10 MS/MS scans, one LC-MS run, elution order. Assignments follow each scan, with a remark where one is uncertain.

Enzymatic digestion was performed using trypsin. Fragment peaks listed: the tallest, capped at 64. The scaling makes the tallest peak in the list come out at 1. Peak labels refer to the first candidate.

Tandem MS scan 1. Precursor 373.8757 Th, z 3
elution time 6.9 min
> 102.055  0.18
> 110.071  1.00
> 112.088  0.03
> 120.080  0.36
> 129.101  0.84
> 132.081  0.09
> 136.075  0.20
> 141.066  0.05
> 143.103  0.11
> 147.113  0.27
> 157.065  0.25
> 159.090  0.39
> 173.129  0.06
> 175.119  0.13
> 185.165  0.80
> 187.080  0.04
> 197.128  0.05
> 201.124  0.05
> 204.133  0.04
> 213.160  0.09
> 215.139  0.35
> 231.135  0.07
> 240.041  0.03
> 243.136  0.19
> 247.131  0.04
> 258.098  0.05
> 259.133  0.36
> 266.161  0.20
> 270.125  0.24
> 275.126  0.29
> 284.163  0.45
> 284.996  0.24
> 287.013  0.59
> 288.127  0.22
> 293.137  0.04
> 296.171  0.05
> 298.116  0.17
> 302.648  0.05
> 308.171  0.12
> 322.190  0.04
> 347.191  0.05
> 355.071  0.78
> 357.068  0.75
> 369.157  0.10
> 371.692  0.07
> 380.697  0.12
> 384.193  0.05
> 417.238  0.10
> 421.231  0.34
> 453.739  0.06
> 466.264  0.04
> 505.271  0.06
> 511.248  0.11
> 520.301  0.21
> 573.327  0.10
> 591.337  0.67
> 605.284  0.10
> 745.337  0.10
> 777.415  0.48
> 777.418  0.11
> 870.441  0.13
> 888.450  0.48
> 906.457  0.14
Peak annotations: y1 at 147.113, y3 at 421.231, y4 at 520.301, y5 at 591.337, y5++ at 296.171, y6 at 777.415, y7 at 906.457, y7++ at 453.739, b2 at 213.160, y1-H2O at 129.101, y2-H2O at 266.161, y6-NH3++ at 380.697, y7-H2O at 888.450, a2 at 185.165, int AVH at 308.171, Imm-E at 102.055, Imm-H at 110.071, Imm-W at 159.090
Peptide: VIEWAVHHK with an M+1 precursor
P(correct): 0.99
Explained intensity: 46%

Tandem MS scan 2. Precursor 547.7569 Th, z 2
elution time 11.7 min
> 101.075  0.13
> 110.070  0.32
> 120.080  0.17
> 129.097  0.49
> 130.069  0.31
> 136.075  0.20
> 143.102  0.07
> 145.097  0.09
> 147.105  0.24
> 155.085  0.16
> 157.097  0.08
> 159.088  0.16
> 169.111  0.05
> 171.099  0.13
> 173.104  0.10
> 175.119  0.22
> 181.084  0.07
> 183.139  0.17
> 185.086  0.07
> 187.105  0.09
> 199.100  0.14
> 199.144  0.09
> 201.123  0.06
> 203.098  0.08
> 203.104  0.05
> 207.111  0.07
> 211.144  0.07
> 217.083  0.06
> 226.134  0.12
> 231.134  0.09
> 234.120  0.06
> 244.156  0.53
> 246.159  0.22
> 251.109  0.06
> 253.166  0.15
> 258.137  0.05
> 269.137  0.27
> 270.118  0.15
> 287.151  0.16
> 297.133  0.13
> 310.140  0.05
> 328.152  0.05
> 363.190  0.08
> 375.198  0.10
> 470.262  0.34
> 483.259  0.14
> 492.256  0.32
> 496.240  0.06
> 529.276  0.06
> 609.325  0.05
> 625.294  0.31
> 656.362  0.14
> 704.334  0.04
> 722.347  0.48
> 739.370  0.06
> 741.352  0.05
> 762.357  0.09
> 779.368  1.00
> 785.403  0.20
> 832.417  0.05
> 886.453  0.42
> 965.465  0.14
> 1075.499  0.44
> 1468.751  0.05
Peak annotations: y1 at 175.119, y2 at 246.159, y3 at 375.198, y5 at 625.294, y6 at 722.347, y7 at 779.368, y6-H2O at 704.334, b2-H2O at 297.133, a2 at 287.151, Imm-Y at 136.075
Peptide: QWGPSYEAR with an M+1 precursor
P(correct): 0.99
Explained intensity: 27%

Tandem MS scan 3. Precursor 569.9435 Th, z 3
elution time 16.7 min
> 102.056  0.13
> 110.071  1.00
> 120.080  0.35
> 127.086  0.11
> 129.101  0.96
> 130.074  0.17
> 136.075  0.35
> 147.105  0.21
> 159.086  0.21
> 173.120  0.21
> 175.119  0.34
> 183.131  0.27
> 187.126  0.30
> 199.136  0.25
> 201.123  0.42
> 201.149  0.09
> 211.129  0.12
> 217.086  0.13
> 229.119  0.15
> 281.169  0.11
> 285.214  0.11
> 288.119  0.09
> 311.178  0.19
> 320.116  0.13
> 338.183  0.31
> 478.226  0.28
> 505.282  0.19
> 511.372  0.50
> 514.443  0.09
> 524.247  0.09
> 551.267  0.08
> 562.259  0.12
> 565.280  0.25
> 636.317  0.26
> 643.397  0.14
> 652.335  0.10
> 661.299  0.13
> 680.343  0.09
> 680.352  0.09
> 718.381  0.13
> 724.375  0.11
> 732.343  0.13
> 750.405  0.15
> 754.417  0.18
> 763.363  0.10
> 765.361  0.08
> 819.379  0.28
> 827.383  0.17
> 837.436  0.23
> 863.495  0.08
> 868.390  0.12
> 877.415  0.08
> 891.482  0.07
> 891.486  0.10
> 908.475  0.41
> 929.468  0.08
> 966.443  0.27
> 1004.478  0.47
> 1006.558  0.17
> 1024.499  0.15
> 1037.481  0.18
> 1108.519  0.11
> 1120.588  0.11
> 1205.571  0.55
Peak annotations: y1 at 175.119, y2 at 338.183, y4 at 524.247, y5 at 661.299, y6 at 732.343, y7 at 819.379, y8 at 966.443, y9 at 1037.481, y10 at 1108.519, y11 at 1205.571, b7-H2O at 652.335, int TDA at 288.119, Imm-H at 110.071, Imm-F at 120.080, Imm-Y at 136.075
Peptide: ITDATPAAFSAHADYR with an M+1 precursor
P(correct): 0.98
Explained intensity: 31%

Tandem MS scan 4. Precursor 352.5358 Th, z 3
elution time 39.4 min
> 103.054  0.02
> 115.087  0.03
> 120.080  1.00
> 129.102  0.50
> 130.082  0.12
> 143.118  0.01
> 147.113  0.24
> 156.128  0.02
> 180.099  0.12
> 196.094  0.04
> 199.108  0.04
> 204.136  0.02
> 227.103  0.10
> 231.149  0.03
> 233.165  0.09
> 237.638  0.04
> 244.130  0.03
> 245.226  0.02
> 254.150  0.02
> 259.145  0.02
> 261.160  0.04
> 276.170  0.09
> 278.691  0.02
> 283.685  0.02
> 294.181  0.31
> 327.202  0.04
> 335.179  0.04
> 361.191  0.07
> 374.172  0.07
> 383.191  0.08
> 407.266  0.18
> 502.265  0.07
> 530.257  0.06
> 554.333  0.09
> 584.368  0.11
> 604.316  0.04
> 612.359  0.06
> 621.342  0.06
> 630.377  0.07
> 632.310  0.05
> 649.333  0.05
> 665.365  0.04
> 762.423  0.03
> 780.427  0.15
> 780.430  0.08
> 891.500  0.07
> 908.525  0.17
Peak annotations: y1 at 147.113, y2 at 294.181, y3 at 407.266, y3++ at 204.136, y4 at 554.333, y6 at 780.430, y7 at 908.525, b2 at 276.170, b4 at 502.265, b5 at 649.333, b6 at 762.423, y1-H2O at 129.102, y5-H2O at 665.365, y7-NH3 at 891.500, b2-NH3 at 259.145, b5-NH3 at 632.310, a5 at 621.342, int PE-CO at 199.108, int PE at 227.103, int FL-CO at 233.165, int FL at 261.160, int PEF at 374.172, Imm-F at 120.080
Peptide: FKPEFLFK
P(correct): 0.99
Explained intensity: 73% | Termini: one end was not made by the enzyme

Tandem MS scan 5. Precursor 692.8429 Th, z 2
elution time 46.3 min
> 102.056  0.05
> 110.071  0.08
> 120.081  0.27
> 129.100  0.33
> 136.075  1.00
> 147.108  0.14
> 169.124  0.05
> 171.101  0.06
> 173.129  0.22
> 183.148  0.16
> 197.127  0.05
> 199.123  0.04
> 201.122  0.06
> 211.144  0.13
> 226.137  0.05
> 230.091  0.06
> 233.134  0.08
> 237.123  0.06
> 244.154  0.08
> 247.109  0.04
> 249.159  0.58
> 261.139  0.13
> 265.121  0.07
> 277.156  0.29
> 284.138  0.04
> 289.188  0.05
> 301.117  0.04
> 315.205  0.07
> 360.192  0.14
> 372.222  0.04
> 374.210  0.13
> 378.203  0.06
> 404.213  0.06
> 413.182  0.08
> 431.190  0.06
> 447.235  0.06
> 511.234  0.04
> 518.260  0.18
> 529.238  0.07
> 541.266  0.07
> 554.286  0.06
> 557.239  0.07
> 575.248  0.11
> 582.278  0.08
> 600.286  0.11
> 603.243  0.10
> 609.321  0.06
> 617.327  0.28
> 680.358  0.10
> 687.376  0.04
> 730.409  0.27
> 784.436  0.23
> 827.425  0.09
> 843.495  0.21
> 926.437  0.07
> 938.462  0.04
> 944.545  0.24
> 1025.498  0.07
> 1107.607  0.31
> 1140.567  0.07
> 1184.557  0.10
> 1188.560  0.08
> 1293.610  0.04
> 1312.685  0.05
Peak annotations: y3 at 315.205, y6 at 680.358, y8 at 926.437, y9 at 1025.498, y10 at 1188.560, b2 at 197.127, b3 at 360.192, y2-NH3 at 201.122, Imm-Y at 136.075
Peptide: VPYVMDTTYPAK
P(correct): 0.70

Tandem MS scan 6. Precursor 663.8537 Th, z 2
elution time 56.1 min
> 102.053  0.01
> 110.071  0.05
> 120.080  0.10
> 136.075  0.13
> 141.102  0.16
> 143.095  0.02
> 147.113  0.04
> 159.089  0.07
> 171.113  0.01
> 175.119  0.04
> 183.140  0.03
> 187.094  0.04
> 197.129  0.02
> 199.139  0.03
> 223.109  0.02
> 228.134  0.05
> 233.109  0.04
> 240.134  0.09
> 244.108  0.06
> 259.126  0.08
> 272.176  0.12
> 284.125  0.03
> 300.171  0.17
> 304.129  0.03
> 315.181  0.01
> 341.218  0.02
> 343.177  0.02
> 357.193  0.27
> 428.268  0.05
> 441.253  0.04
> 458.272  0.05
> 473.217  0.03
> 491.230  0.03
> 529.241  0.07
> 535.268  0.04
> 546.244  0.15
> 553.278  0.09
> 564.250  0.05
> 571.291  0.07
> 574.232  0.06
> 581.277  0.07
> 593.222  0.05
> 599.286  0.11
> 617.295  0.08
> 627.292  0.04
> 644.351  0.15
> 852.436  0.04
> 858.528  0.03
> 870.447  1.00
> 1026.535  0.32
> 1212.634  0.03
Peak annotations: y1 at 175.119, y4 at 458.272, y5 at 644.351, y7 at 870.447, y9 at 1026.535, b2 at 300.171, b3 at 357.193, y7-H2O at 852.436, a2 at 272.176, int VP at 197.129, int WG at 244.108, int WGV at 343.177, Imm-W at 159.089
Peptide: IWGVPEWPVSR with an M+1 precursor
P(correct): 0.99
Explained intensity: 53%

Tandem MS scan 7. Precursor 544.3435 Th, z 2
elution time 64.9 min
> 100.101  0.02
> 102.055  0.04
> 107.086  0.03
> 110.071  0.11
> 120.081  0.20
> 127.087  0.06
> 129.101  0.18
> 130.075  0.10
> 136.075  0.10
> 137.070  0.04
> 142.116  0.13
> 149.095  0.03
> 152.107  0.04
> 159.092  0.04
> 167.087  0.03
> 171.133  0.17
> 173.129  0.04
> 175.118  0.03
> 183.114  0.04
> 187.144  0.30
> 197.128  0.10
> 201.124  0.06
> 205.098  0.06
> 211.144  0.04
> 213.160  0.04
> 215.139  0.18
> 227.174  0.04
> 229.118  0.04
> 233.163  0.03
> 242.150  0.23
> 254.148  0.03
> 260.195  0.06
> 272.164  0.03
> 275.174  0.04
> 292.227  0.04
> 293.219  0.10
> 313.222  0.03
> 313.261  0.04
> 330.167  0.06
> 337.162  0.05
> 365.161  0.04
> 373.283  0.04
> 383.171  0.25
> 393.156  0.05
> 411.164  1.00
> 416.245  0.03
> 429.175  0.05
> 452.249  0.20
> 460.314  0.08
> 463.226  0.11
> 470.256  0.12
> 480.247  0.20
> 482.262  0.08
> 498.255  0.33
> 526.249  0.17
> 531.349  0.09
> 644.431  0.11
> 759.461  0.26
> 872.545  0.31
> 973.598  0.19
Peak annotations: y2 at 260.195, y3 at 373.283, y4 at 460.314, y5 at 531.349, y6 at 644.431, y7 at 759.461, y8 at 872.545, y9 at 973.598, b2 at 215.139, y1-H2O at 129.101, b2-H2O at 197.128, a2 at 187.144, int TLD at 330.167
Peptide: ITLDIASLIK with an M+1 precursor
P(correct): 0.99
Explained intensity: 29%

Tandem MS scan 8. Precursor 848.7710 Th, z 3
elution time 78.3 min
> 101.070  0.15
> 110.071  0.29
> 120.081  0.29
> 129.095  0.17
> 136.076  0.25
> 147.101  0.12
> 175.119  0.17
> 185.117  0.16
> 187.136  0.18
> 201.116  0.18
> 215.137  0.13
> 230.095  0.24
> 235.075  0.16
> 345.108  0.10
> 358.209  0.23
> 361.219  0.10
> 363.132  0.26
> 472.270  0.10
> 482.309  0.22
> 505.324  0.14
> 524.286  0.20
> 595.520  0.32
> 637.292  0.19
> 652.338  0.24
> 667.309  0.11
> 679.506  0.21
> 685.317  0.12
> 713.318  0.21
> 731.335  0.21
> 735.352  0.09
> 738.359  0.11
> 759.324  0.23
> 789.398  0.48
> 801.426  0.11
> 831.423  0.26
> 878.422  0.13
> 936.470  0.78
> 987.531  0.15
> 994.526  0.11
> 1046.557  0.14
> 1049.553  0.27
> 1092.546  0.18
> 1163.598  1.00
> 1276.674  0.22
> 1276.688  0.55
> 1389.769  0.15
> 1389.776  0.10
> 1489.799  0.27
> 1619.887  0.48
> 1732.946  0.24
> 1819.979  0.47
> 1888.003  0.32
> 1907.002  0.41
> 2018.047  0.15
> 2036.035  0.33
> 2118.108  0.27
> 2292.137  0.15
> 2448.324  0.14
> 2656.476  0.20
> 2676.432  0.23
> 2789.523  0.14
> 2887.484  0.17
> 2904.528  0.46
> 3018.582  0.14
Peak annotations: y1 at 175.119, y3 at 361.219, y4 at 524.286, y5 at 652.338, y6 at 789.398, y7 at 936.470, y8 at 1049.553, y9 at 1163.598, y10 at 1276.674, y11 at 1389.769, Imm-Q at 101.070, Imm-H at 110.071, Imm-F at 120.081, Imm-Y at 136.076
Peptide: MTKLEDHLEGIINIFHQYSVR with an M+1 precursor
P(correct): 0.98
Explained intensity: 31%

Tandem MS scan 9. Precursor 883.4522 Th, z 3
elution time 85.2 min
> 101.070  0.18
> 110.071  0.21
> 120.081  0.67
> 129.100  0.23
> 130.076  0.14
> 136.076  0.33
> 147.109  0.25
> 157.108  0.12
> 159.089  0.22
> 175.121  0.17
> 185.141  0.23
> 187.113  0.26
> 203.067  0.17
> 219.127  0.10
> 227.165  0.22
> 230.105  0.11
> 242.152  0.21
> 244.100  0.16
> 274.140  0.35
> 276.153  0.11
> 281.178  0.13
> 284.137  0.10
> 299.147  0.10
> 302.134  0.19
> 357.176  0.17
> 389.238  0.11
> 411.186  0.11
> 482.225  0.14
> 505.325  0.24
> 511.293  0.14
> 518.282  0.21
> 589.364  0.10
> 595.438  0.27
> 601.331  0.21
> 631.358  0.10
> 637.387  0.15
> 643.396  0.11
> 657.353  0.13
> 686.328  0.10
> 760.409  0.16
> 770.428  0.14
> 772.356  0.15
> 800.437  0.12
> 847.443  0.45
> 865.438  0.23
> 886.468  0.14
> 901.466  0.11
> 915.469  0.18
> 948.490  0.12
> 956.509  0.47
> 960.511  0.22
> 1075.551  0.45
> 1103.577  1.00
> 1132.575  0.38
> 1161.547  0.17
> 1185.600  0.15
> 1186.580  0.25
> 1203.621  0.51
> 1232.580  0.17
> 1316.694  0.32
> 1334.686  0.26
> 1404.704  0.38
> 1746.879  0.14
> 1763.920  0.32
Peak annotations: y2 at 276.153, y3 at 389.238, y4 at 518.282, y5 at 631.358, y6 at 760.409, y7 at 847.443, y8 at 960.511, y9 at 1075.551, y10 at 1203.621, y11 at 1316.694, b8 at 800.437, b9 at 915.469, b11 at 1161.547, b12 at 1232.580, y1-H2O at 129.100, y10-H2O at 1185.600, y10-NH3 at 1186.580, int IQD at 357.176, Imm-Q at 101.070
Peptide: ILSTLSNADMDAVIQDLSEIEIEK with an M+1 precursor
P(correct): 0.99
Explained intensity: 30%

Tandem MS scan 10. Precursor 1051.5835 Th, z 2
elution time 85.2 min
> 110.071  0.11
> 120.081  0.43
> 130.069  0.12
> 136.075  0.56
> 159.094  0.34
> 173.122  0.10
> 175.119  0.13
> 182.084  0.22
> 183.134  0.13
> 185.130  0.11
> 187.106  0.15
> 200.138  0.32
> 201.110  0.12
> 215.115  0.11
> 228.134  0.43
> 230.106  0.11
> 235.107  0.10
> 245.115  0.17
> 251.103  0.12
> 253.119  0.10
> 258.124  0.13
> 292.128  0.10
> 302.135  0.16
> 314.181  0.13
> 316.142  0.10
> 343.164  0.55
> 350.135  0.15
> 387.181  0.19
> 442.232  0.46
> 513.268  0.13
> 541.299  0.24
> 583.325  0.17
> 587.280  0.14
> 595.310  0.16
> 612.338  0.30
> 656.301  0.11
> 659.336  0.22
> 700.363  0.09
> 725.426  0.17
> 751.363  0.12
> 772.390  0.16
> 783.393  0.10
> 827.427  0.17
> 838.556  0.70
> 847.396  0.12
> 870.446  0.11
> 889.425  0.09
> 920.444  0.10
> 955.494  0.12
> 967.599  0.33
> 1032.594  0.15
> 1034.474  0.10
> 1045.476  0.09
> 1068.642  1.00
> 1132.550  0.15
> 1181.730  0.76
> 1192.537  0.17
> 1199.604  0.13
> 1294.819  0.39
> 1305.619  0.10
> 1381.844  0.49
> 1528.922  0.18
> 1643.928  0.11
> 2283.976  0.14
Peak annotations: y1 at 175.119, y8 at 838.556, y9 at 967.599, y10 at 1068.642, y11 at 1181.730, y12 at 1294.819, y13 at 1381.844, y14 at 1528.922, y15 at 1643.928, b2 at 258.124, int DFS at 350.135, Imm-F at 120.081, Imm-W at 159.094
Peptide: WAEADFSLLTEPAAVILVR with an M+1 precursor
P(correct): 0.90
Explained intensity: 37%